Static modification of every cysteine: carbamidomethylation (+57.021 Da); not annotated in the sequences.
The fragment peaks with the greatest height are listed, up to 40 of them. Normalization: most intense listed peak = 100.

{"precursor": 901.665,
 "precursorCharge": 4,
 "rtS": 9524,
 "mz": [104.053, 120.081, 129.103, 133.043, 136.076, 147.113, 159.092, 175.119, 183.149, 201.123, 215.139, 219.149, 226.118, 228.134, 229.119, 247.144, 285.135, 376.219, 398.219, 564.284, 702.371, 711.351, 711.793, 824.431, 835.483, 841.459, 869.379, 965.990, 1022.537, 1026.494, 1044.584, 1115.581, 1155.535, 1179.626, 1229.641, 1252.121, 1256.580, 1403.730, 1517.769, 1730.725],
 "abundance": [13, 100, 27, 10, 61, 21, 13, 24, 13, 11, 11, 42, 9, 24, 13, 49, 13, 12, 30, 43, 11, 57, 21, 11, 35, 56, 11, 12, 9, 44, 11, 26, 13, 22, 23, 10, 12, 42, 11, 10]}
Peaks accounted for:
| m/z | ion |
|---|---|
| 147.11 | y1 |
| 376.22 | y4 |
| 564.28 | y6 |
| 711.35 | y7 |
| 824.43 | y8 |
| 1026.49 | y10 |
| 1155.54 | y11 |
| 1256.58 | y12 |
| 285.14 | b2 |
| 398.22 | b3 |
| 835.48 | b8 |
| 129.10 | y1-18 |
| 201.12 | y2-17 |
| 228.13 | internal AGV |
| 229.12 | internal VE |
| 104.05 | imm. M |
| 120.08 | imm. F |
| 133.04 | imm. C(cam) |
Peptide: FHIPLAGVVENM[Oxidation]SGFICPSCDTESDIFGMGTAK (0.85)
Mods: oxidation on M12
Calculated mass: 3602.6190 Da
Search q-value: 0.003
Precursor neutral mass: 3602.631 Da
Residues whose order the peaks leave open: F1-H2, P4-V8, V9-D21, S24-D25, G28-M29, G30-A32

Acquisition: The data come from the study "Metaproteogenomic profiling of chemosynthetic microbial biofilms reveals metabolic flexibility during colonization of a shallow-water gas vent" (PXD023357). The sample: organism: microbial mat metagenome (Epsilon- and Gammaproteobacteria); material: filamentous microbial biofilm; setting: shallow-water marine gas vent, about 3 m depth; extract: total protein, Laemmli buffer and urea, in-gel trypsin digest; method: label-free nanoLC-MS/MS, C18, Q Exactive HF, data-dependent acquisition. Proteins were proteolysed with trypsin.